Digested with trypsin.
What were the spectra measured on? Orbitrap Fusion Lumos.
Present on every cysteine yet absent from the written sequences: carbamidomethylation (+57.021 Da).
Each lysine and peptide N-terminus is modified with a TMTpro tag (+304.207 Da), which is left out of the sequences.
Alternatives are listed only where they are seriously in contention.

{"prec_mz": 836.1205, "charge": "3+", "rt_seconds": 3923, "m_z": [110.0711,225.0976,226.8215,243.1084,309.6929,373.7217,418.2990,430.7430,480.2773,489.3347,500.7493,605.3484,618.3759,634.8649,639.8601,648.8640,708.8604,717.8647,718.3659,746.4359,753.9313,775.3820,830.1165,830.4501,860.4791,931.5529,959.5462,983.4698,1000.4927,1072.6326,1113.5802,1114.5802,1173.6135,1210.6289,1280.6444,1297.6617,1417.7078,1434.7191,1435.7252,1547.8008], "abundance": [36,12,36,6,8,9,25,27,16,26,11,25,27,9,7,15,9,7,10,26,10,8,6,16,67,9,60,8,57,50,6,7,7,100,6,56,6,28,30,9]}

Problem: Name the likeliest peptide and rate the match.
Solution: IAEQNVIHSPLPQGQQWTR, probability 0.99

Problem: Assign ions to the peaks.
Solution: 110.0711: imm(H), 225.0976: int(HS), 243.1084: int(QN), 418.2990: b1, 489.3347: b2, 500.7493: y8^2+, 605.3484: b8^2+, 618.3759: b3, 639.8601: b9-H2O^2+, 648.8640: b9^2+, 708.8604: y12-H2O^2+, 717.8647: y12^2+, 718.3659: y5, 746.4359: b4, 753.9313: b11^2+, 775.3820: y6, 830.1165: prec-H2O^3+, 830.4501: prec-NH3^3+, 860.4791: b5, 931.5529: a6, 959.5462: b6, 983.4698: y8-NH3, 1000.4927: y8, 1072.6326: b7, 1113.5802: y9, 1114.5802: y9 iso1, 1210.6289: y10, 1280.6444: y11-NH3, 1297.6617: y11, 1434.7191: y12, 1435.7252: y12 iso1, 1547.8008: y13